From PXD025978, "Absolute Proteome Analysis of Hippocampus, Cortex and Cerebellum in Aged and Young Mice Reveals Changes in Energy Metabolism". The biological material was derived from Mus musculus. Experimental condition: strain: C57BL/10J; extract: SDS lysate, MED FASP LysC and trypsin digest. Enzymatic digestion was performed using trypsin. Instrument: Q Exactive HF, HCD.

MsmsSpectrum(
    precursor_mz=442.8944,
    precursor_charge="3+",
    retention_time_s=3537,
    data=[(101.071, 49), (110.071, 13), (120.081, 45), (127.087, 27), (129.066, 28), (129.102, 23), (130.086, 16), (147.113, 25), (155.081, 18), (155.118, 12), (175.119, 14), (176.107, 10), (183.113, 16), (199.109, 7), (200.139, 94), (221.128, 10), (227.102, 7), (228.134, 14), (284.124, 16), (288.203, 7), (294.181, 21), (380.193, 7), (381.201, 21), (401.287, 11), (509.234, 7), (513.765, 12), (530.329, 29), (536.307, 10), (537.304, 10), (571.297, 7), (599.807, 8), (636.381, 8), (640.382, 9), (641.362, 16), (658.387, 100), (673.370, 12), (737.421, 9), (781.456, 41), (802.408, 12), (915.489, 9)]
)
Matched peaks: [(147.113, "y1 +K"), (294.181, "y2 +F"), (536.307, "y4 +LE"), (673.370, "y5 +H"), (802.408, "y6 +E"), (915.489, "y7 +I"), (571.297, "y9 2+ +PE"), (381.201, "y9 3+"), (599.807, "y10 2+ +G"), (129.066, "b2 +GA"), (129.102, "y1-H2O"), (130.086, "y1-NH3"), (513.765, "y8-H2O 2+"), (101.071, "a2"), (284.124, "int(GPE)"), (380.193, "int(IEH)"), (509.234, "int(EIEH)"), (110.071, "imm. H"), (120.081, "imm. F")]
Ranking:
#1 GAGPEIEHLEFK (confidence 0.99)
Molecular formula: C60H91N15O19
Theoretical neutral mass: 1325.6616 Da
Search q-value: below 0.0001
Neutral mass: 1325.661 Da